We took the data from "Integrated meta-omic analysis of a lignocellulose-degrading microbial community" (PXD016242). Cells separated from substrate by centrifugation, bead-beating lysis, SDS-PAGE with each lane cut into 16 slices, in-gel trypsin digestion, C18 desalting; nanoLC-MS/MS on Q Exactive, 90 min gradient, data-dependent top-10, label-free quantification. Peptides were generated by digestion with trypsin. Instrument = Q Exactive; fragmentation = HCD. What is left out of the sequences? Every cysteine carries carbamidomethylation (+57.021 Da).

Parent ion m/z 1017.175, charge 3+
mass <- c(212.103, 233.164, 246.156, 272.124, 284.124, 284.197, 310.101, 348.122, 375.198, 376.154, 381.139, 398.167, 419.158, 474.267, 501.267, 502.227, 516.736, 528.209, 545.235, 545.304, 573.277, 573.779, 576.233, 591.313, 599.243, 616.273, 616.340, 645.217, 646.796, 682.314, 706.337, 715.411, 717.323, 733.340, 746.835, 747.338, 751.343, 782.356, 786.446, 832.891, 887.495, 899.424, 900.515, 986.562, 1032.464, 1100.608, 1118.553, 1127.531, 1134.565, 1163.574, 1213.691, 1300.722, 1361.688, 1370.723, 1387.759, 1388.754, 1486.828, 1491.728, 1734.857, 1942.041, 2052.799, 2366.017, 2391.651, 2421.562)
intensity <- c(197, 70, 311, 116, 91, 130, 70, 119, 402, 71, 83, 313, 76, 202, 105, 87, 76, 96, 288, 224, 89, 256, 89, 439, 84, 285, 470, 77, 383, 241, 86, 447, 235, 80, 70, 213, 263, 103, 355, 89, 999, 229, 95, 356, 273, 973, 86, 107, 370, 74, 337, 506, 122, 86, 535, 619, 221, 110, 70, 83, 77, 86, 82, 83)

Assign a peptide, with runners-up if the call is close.
NPDAFATTVDLM(+15.99)AEAVSSLNVTAVAAVEAR
Conf.: 99%
Other candidates: none close

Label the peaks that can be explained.
887.50 is y9 | 1100.61 is y11 | 1388.75 is y14 isotope | 1387.76 is y14 | 1300.72 is y13 | 616.34 is y6 | 715.41 is y7 | 375.20 is y3 | 986.56 is y10 | 786.45 is y8 | 1213.69 is y12 | 398.17 is b4 | 246.16 is y2 | 545.24 is b5 | 616.27 is b6 | 1032.46 is b10 | 717.32 is b7 | 899.42 is b9-H2O | 545.30 is y5 | 1486.83 is y15 | 474.27 is y4 | 212.10 is b2 | 348.12 is M(+15.99)AE internal | 272.12 is AEA internal | 1127.53 is b11-H2O | 528.21 is b5-NH3 | 284.12 is PDA internal | 502.23 is PDAFA internal | 1370.72 is y14-NH3 | 599.24 is b6-NH3 | 381.14 is b4-NH3 | 419.16 is M(+15.99)AEA internal | 376.15 is DLM(+15.99) internal | 310.10 is b3-NH3
Likely co-fragmented peptide: GILFIENIGNLVCPAEFK [z=2] - 284.20 is b3 | 591.31 is y5 | 751.34 is y6 | 900.52 is b8 | 1134.57 is y10 | 1361.69 is y12